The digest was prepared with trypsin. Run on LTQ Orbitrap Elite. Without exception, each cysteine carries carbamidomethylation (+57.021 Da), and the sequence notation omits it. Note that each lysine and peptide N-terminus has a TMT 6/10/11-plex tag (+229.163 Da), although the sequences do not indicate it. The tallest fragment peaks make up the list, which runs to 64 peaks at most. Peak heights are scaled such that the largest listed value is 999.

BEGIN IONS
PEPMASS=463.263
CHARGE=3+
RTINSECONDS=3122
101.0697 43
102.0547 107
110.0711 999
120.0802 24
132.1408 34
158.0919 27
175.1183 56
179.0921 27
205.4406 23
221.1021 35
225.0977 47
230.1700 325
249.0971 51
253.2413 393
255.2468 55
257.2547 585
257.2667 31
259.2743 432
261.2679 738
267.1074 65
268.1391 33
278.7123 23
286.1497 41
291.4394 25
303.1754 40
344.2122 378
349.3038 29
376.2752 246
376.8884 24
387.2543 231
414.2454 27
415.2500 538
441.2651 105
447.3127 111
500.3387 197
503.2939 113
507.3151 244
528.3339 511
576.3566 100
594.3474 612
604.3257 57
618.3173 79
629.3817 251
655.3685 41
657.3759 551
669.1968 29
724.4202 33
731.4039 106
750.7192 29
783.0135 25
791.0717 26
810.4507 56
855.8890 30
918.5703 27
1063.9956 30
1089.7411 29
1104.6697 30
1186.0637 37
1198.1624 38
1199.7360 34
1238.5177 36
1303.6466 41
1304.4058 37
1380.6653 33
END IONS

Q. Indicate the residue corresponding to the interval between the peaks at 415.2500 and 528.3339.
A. For a gap of 113.0839, the match is leucine or isoleucine (L/I), with residue mass 113.0841.

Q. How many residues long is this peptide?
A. The peptide is 9 residues long.

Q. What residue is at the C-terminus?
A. Lysine, symbol K.

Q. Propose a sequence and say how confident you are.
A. {"GGAIEHSMK": "secure"}

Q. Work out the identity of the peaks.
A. 102.05 is imm. E | 110.07 is imm. H | 225.10 is int HS | 230.17 is tag ion | 249.10 is int EH-18 | 267.11 is int EH | 344.21 is b(2) | 376.28 is y(1) | 387.25 is a(3) | 415.25 is b(3) | 500.34 is a(4) | 507.32 is y(2) | 528.33 is b(4) | 594.35 is y(3) | 629.38 is a(5) | 657.38 is b(5) | 731.40 is y(4)

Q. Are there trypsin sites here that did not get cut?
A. Count: 0.

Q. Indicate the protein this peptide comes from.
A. Uncharacterized protein (MGAL_10B077408, A0A8B6H3J5), residues 67 to 75.

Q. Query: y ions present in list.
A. y1, y2, y3 and y4.